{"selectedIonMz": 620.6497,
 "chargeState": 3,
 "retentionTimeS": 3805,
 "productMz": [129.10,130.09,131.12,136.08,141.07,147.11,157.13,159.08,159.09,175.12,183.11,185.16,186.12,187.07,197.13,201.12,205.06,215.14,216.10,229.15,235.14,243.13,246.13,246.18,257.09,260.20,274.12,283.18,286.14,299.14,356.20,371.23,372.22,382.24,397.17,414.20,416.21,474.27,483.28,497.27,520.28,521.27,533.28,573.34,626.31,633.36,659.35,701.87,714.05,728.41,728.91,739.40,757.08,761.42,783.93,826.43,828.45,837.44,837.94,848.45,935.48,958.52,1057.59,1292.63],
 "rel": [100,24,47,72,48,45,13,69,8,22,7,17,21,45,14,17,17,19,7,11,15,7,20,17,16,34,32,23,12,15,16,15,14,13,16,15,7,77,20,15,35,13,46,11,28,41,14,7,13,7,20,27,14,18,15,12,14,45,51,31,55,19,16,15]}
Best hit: GEPGKVDELSSQIMELK
Posterior probability: 99%
PTMs: none
Formula: C79H134N20O29S
Calculated monoisotopic mass: 1858.9346 Da
Share of listed intensity explained: 45%
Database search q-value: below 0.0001
Order taken from the database: G1-E2, P3-V6, D7-L9, M14-E15
Fragment assignments: 129.10 y1-H2O, 159.08 a2, 935.48 y8, 837.94 y15++ isotope, 187.07 b2, 147.11 y1, 837.44 y15++, 633.36 y5, 520.28 y4, 260.20 y2, 848.45 y7, 626.31 internal-PGKVDE, 130.09 y1-NH3, 283.18 internal-PGK, 761.42 y6, 497.27 internal-PGKVD, 1292.63 y11, 371.23 y3-H2O, 382.24 internal-PGKV, 416.21 y7-NH3++

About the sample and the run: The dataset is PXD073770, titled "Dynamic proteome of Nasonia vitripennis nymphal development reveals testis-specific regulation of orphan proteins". organism=Nasonia vitripennis. Cleaved with trypsin. Mass spectrometer used: Q Exactive HF.